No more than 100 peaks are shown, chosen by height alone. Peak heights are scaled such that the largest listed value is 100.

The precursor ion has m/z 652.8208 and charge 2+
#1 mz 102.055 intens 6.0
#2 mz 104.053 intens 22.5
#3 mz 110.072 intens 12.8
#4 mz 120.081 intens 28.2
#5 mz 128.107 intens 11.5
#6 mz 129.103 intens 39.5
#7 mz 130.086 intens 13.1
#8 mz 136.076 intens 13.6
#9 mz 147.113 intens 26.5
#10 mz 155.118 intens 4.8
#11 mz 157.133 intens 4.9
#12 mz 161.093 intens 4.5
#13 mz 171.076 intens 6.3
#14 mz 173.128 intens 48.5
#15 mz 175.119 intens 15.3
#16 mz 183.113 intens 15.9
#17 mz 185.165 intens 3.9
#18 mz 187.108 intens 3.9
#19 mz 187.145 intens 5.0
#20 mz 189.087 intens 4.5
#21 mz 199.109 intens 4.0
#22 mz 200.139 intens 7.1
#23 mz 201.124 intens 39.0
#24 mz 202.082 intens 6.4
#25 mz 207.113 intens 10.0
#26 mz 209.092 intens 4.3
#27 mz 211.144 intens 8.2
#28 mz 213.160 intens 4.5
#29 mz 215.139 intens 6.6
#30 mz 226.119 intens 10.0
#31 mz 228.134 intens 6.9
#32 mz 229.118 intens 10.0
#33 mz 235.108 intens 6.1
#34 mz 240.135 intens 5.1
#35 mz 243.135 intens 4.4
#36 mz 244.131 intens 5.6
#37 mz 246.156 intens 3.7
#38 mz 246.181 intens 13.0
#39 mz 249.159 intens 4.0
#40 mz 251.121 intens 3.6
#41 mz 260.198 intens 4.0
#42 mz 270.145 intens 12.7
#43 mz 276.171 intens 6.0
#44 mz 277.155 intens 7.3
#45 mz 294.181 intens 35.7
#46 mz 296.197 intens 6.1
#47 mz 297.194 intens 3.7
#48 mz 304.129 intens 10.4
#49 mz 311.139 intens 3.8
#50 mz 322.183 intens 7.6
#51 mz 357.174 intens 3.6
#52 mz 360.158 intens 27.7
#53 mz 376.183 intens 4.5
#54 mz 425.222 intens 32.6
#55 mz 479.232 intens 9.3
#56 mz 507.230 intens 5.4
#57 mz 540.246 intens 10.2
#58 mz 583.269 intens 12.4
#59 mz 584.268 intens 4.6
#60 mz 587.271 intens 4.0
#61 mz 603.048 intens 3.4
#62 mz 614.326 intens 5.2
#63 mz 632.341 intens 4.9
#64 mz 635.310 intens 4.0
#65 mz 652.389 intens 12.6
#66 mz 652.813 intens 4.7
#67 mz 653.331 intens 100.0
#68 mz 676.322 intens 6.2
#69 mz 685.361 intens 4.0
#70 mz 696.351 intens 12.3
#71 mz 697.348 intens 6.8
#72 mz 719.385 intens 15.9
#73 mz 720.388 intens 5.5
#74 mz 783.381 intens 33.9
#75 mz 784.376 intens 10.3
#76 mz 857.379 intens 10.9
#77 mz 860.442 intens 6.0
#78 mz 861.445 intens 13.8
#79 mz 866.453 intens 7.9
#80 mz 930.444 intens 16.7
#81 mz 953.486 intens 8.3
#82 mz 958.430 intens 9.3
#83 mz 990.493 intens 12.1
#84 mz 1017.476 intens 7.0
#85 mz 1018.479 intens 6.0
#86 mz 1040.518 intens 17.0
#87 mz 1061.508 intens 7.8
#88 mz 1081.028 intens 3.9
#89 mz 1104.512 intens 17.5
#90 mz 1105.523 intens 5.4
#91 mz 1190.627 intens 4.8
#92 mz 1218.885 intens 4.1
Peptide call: VTSSFSLNM[+15.9949]FR [99%]
PTMs: oxidation on M9; Matched intensity: 35%; Bonds covered: 8 of 10; Species: Bos taurus
Interpreted peaks: 104.053 immonium M | 120.081 immonium F | 173.128 a2 | 175.119 y1 | 183.113 b2-H2O | 201.124 b2 | 270.145 b3-H2O | 322.183 y2 | 357.174 b4-H2O | 583.269 y4 | 584.268 y4 iso1 | 696.351 y5 | 697.348 y5 iso1 | 719.385 y6-CH4SO | 720.388 y6-CH4SO iso1 | 783.381 y6 | 866.453 y7-CH4SO | 930.444 y7 | 953.486 y8-CH4SO | 1017.476 y8 | 1018.479 y8 iso1 | 1040.518 y9-CH4SO | 1104.512 y9 | 1105.523 y9 iso1

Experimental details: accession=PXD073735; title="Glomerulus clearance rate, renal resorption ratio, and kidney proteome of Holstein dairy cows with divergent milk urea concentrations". The origin of the sample is Bos taurus. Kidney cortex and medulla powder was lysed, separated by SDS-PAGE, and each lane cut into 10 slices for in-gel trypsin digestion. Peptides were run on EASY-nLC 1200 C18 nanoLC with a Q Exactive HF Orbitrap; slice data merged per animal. Sample conditions: strain: German Holstein; material: kidney cortex and medulla; medium: total mixed ration, 15% crude protein. Enzyme used for proteolysis: trypsin. The experiment used Q Exactive HF as its mass spectrometer.